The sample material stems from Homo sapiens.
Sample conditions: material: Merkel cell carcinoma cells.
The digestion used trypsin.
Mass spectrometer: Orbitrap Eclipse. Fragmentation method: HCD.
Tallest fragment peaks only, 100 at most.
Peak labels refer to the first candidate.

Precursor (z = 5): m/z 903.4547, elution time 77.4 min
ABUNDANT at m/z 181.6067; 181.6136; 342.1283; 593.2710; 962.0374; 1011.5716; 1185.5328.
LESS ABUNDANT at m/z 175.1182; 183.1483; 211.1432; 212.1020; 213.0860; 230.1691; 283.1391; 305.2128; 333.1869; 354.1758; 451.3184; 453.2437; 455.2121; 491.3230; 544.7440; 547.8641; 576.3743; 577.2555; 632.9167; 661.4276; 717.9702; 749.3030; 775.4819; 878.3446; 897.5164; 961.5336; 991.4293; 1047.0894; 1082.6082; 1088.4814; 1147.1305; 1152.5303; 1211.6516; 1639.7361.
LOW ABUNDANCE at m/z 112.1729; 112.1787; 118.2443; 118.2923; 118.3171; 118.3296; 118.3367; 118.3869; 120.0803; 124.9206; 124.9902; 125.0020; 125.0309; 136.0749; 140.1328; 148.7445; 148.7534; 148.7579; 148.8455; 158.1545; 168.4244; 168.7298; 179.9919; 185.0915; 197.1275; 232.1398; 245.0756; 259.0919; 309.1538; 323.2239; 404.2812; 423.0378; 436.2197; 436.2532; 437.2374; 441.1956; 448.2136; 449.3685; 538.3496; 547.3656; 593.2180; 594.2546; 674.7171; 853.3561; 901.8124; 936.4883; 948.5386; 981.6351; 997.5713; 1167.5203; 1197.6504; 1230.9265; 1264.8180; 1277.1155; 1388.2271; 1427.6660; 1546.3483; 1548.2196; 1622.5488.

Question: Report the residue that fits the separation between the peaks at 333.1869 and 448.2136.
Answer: Between the peaks lies a gap of 115.0267, matching aspartate (D), for which the residue mass is 115.0269.

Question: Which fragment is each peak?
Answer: {"y1 +R": 175.1182, "y3 +AS": 333.1869, "y4 +D": 448.2136, "y5 +E": 577.2555, "y7 +GD": 749.3030, "y8 +E": 878.3446, "y9 +L": 991.4293, "y10 +P": 1088.4814, "y10^2": 544.7440, "y11 +P": 1185.5328, "y11^2": 593.2710, "y13 +EI": 1427.6660, "y15 +PD": 1639.7361, "b1 +[TMTpro]-M": 436.2532, "b3 +IK[TMTpro]": 981.6351, "b3^2": 491.3230, "b4^2 +L": 547.8641, "b5^2 +G": 576.3743, "b6 +L": 1264.8180, "b6^2": 632.9167, "b7^2 +G": 661.4276, "b8^2 +I": 717.9702, "b9^2 +D": 775.4819, "b11^2 +ED": 897.5164, "b12^2 +E": 962.0374, "b13^2 +V": 1011.5716, "b14^2 +A": 1047.0894, "b15^2 +A": 1082.6082, "b16^2 +E": 1147.1305, "b17^2 +E": 1211.6516, "b21^2": 1388.2271, "y11-18": 1167.5203, "int IP-28": 183.1483, "int PD-28": 185.0915, "int VP": 197.1275, "int IP": 211.1432, "int PN": 212.1020, "int PD": 213.0860, "int DE": 245.0756, "int EE": 259.0919, "int PNA": 283.1391, "int PDE": 342.1283, "int PNAA": 354.1758, "int EIPP": 437.2374, "int VPDE": 441.1956, "int PNAAV": 453.2437, "int PDEI": 455.2121, "whole tag": 305.2128}

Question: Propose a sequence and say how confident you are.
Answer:
1. [TMTpro]-MIK[TMTpro]LGLGIDEDEVAAEEPNAAVPDEIPPLEGDEDASR - strong, 90%

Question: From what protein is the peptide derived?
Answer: Heat shock protein HSP 90-beta (HSP90AB1, P08238), residues 683 to 719.

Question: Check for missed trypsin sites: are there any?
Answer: The sequence shows 1: after K3.